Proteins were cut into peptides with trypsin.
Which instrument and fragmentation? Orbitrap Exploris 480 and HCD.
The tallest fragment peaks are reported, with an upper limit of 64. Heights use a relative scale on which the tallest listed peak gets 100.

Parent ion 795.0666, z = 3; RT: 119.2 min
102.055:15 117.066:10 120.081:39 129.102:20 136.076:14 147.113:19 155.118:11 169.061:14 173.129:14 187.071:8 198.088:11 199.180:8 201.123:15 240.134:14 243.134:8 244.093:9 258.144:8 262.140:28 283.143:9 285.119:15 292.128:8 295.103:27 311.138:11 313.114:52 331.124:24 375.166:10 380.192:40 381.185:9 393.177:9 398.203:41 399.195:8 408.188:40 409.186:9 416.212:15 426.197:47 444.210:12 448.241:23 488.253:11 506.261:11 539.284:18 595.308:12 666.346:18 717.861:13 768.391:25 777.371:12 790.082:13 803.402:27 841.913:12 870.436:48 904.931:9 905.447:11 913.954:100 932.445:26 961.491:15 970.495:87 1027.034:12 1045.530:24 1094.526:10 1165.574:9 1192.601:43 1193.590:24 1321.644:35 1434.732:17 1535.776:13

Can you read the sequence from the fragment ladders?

Precursor: m/z 795.0666; charge: 3+; neutral mass: 2382.178 Da.

Here is the y series, read from the C-terminus and starting from water plus a proton (19.018):
y1 147.113: +128.095 = K
y2 262.140: +115.027 = D
y4 448.241: +186.101 = perhaps S + V (order unknown)
y5 595.308: +147.067 = F
y6 666.346: +71.038 = A
y7 803.402: +137.056 = H
y8 932.445: +129.043 = E
y9 1045.530: +113.085 = L/I
y10 1192.601: +147.071 = F
y11 1321.644: +129.043 = E
y12 1434.732: +113.088 = L/I
y13 1535.776: +101.044 = T
Remainder from the last y ion to MH+: 847.41 = an unassigned stretch

From a start of one proton (1.007), the b ions read from the N-terminal end:
b? 187.071: +186.064 = perhaps W, or A + D, or E + G (order unknown)
b? 244.093: +57.022 = G
b? 331.124: +87.031 = S
b? 444.210: +113.086 = L/I

Across the two ladders, b 444.210 to the complement of y 1535.776: 404.21 = an unassigned stretch

Partial sequence: [186.064 Da]GSL[404.21 Da]TLEFLEHAF[186.101 Da]DK. Any L could be I.

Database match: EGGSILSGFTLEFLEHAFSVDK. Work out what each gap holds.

EG accounts for the 186.064 gap (calc. 186.064).
LSGF accounts for the 404.21 gap (calc. 404.206).
SV accounts for the 186.101 gap (calc. 186.100).
The peptide's calculated mass is 2382.174 Da.

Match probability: 0.99
Fragment annotation: 102.055 is a1, 120.081 is immonium F, 129.102 is y1-H2O, 147.113 is y1, 169.061 is b2-H2O, 173.129 is internal SI-CO, 187.071 is b2, 201.123 is internal SI, 240.134 is internal GSI-H2O, 243.134 is internal LE, 244.093 is b3, 258.144 is internal GSI, 262.140 is y2, 292.128 is internal SGF, 313.114 is b4-H2O, 331.124 is b4, 380.192 is internal LEH, 393.177 is internal SGFT, 416.212 is a5, 426.197 is b5-H2O, 444.210 is b5, 448.241 is y4, 539.284 is b6-H2O, 595.308 is y5, 666.346 is y6, 717.861 is y12^2, 768.391 is y13^2, 803.402 is y7, 870.436 is y15^2, 905.447 is y16-NH3^2, 913.954 is y16^2, 932.445 is y8, 961.491 is y17-H2O^2, 970.495 is y17^2, 1027.034 is y18^2, 1045.530 is y9, 1192.601 is y10, 1321.644 is y11, 1434.732 is y12, 1535.776 is y13